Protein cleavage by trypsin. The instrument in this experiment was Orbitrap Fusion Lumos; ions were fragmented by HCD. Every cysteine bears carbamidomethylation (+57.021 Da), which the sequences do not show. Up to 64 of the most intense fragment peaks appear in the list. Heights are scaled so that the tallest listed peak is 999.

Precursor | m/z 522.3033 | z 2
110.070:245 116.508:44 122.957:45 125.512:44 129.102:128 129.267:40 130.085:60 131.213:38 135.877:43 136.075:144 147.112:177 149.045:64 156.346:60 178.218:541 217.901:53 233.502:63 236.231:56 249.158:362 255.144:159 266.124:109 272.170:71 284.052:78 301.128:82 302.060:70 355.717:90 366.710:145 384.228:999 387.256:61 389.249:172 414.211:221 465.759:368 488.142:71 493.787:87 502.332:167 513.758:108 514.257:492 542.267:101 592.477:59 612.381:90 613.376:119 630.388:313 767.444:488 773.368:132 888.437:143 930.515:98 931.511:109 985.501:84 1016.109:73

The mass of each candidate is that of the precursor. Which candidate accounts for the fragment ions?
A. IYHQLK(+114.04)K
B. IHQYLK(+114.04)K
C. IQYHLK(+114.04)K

Candidate A. Totals of matched b and y ions: 10 for A, 6 for B and 6 for C.

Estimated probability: 99%
Fragment assignments: {"y1": 147.112, "y2": 389.249, "y3": 502.332, "y4": 630.388, "y5": 767.444, "y5^2": 384.228, "y6": 930.515, "y6^2": 465.759, "b3": 414.211, "b4": 542.267, "y1-H2O": 129.102, "y1-NH3": 130.085, "y4-H2O": 612.381, "a2": 249.158, "int. HQ": 266.124, "int. YH": 301.128, "Imm-H": 110.070, "Imm-Y": 136.075, "y6+i": 931.511}